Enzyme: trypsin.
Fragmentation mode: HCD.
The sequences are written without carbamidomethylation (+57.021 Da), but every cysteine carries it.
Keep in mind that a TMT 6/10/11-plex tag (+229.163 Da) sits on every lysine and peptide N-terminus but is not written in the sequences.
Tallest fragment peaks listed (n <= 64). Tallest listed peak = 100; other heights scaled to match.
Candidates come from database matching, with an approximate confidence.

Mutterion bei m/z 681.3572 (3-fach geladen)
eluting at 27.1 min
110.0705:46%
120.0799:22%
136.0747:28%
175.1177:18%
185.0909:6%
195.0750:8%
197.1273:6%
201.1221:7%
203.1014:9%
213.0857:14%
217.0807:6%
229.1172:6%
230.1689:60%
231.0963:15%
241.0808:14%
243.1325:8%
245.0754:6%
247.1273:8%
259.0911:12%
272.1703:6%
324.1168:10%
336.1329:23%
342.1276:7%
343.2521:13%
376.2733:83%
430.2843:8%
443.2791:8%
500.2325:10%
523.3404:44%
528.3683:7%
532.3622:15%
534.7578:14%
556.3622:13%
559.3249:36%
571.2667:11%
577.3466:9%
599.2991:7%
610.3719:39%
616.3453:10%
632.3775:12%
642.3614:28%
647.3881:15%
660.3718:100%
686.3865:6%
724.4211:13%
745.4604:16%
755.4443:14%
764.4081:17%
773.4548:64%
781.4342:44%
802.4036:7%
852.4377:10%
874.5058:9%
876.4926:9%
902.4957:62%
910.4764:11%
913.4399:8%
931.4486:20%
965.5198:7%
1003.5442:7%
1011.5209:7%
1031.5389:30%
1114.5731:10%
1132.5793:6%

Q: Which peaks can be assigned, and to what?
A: 376.2733 = y1 +K; 523.3404 = y2 +F; 610.3719 = y3 +S; 724.4211 = y4 +N; 781.4342 = y5 +G; 910.4764 = y6 +E; 1011.5209 = y7 +T; 343.2521 = b1 +L; 430.2843 = b2 +S; 559.3249 = b3 +E; 660.3718 = b4 +T; 773.4548 = b5 +I; 902.4957 = b6 +E; 1031.5389 = b7 +E; 1132.5793 = b8 +T; 764.4081 = y5-NH3; 642.3614 = b4-H2O; 755.4443 = b5-H2O; 1114.5731 = b8-H2O; 632.3775 = a4; 745.4604 = a5; 874.5058 = a6; 1003.5442 = a7; 203.1014 = int. ET-CO; 213.0857 = int. ET-H2O; 217.0807 = int. SE; 231.0963 = int. ET; 241.0808 = int. EE-H2O; 243.1325 = int. IE; 259.0911 = int. EE; 120.0799 = imm(F); 230.1689 = cleaved tag

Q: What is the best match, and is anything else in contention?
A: LSETIEETEGNSFK
Posterior probability: 99%
Not ruled out: none found

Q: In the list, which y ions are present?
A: y1, y2, y3, y4, y5, y6 and y7.

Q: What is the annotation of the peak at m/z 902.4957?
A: Ion b6 is the peak at m/z 902.4957: the first 6 residues (LSETIE), charge 1+.

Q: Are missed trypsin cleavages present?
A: No, none.

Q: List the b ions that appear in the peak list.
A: b1, b2, b3, b4, b5, b6, b7 and b8.